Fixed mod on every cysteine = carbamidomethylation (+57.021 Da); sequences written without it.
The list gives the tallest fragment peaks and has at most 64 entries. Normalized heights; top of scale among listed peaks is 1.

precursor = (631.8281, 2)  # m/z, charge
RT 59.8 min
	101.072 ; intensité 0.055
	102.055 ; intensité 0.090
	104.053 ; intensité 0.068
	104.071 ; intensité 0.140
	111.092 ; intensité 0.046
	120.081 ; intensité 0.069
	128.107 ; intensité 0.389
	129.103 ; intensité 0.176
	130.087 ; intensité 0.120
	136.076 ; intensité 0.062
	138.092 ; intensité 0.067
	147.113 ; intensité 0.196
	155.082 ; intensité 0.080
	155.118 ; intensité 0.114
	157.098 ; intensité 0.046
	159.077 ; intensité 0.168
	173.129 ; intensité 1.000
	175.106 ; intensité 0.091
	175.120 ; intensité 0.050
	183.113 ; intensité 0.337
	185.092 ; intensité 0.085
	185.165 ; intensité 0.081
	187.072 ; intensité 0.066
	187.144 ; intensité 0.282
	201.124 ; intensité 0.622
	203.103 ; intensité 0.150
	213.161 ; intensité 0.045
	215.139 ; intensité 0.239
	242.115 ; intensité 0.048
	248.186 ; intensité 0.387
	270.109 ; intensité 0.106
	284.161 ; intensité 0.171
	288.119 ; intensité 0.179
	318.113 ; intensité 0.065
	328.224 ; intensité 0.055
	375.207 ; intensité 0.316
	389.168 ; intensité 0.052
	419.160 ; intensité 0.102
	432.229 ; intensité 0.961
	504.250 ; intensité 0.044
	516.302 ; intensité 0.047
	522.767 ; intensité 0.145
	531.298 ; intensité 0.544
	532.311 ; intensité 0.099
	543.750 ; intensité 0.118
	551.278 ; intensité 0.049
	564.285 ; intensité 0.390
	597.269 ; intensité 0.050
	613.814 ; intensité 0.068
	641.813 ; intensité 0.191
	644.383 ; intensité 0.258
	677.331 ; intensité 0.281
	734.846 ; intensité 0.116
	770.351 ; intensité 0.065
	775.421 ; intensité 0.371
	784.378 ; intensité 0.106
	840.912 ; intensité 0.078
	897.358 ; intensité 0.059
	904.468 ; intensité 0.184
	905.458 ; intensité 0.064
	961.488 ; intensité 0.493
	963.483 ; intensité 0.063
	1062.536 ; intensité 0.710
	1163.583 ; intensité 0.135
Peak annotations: 147.11 (y1+); 375.21 (y3+); 432.23 (y4+); 531.30 (y5+); 644.38 (y6+); 775.42 (y7+); 904.47 (y8+); 961.49 (y9+); 1062.54 (y10+); 1163.58 (y11+); 201.12 (b2+); 129.10 (y1-H2O+); 130.09 (y1-NH3+); 522.77 (y10-H2O++); 183.11 (b2-H2O+); 284.16 (b3-H2O+); 173.13 (a2+); 155.08 (internal GP); 157.10 (internal VG); 159.08 (internal TG); 175.11 (internal TT-CO); 185.09 (internal TT-H2O); 185.17 (internal IV-CO); 187.07 (internal GE); 203.10 (internal TT); 213.16 (internal IV); 270.11 (internal TGE-H2O); 288.12 (internal TGE); 318.11 (internal GEM); 389.17 (internal TTGE); 419.16 (internal TGEM); 102.06 (imm. E); 104.05 (imm. M)
Leading candidate: VTTGEMIVGPMK
Certainty: 80%
Competing matches: VTTGEMLVGPMK [20%]

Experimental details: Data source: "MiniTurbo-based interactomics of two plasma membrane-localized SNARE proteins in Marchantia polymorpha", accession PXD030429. The sample is from Marchantia polymorpha. The protease here was trypsin. Setup: Q Exactive, HCD.